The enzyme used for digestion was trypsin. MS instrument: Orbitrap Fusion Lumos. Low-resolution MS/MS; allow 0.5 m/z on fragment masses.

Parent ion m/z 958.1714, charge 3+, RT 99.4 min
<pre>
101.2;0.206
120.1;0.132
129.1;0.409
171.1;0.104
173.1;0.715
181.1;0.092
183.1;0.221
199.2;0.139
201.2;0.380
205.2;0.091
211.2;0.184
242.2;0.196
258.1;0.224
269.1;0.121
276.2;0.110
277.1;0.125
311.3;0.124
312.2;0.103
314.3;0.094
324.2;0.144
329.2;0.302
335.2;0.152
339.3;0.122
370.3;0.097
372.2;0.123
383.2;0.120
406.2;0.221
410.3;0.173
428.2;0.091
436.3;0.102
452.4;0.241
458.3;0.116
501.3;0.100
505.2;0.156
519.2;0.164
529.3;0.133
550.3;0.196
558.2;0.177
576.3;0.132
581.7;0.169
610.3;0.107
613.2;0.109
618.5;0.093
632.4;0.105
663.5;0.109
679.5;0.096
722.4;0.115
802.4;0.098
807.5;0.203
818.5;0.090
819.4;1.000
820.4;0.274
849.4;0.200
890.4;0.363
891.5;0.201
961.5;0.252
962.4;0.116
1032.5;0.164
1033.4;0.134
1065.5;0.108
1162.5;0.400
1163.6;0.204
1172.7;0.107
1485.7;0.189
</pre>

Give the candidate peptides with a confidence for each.
#1 SLQEAVM(ox)EEIIKPILPSEWLNTSTK - high

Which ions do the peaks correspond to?
101.2 = b2^2+; 129.1 = y1-H2O; 173.1 = a2; 183.1 = b2-H2O; 201.2 = b2; 329.2 = b3; 335.2 = y3; 436.3 = y4; 458.3 = b4; 501.3 = a5; 529.3 = b5; 550.3 = y5; 610.3 = b6-H2O; 663.5 = y6; 807.5 = y14^2+; 849.4 = y7; 961.5 = y8-NH3; 962.4 = y8-NH3 M+1; 1065.5 = y9; 1162.5 = y10; 1163.6 = y10 M+1; 1172.7 = y20^2+; 1485.7 = y13

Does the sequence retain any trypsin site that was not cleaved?
None were missed.

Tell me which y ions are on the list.
y3, y4, y5, y6, y7, y9, y10, y13, y14 and y20.

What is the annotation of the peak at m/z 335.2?
The peak at m/z 335.2 belongs to y3, i.e. the last 3 residues (STK), charge 1+.

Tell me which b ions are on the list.
b2, b3, b4 and b5.